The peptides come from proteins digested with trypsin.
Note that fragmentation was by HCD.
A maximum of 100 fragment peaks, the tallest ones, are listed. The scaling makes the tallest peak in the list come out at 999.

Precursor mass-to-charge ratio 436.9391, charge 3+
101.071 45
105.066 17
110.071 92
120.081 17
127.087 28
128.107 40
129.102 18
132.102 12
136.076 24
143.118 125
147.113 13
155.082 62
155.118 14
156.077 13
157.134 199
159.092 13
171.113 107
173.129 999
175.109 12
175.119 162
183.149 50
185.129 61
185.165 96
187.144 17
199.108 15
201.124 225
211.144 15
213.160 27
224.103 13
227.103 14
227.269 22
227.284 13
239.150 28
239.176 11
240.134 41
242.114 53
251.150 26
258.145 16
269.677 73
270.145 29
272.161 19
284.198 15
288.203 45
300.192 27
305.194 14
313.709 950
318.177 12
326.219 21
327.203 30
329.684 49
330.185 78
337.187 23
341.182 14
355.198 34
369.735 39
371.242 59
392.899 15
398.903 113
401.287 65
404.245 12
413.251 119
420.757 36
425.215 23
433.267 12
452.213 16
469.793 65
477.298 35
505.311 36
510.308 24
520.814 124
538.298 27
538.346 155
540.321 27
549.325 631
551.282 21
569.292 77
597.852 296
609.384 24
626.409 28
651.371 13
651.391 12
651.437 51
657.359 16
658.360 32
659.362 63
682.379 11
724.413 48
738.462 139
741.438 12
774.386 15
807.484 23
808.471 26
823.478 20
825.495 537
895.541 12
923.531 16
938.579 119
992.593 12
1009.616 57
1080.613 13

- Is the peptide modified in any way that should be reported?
  No, none.

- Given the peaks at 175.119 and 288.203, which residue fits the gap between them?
  Measured gap 113.084 versus residue mass 113.084: a match to leucine or isoleucine (L/I).

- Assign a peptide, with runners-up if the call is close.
  1. SIVAISSIHLLR	high

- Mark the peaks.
  immonium H (110.071) | int(VA-CO) (143.118) | int(AI-CO) (157.134) | int(VA) (171.113) | a2 (173.129) | y1 (175.119) | int(AI) (185.129) | int(IV-CO) (185.165) | b2 (201.124) | int(IV) (213.160) | int(IH) (251.150) | y4++ (269.677) | int(AIS) (272.161) | int(IVA) (284.198) | y2 (288.203) | b3 (300.192) | y5++ (326.219) | y6++ (369.735) | y3 (401.287) | y7-H2O++ (404.245) | y7++ (413.251) | int(SSIH) (425.215) | y8++ (469.793) | y9++ (505.311) | y4 (538.346) | y5 (651.437) | y6 (738.462) | y7-H2O (807.484) | y7-NH3 (808.471) | y7 (825.495) | y8 (938.579) | y9-NH3 (992.593) | y9 (1009.616)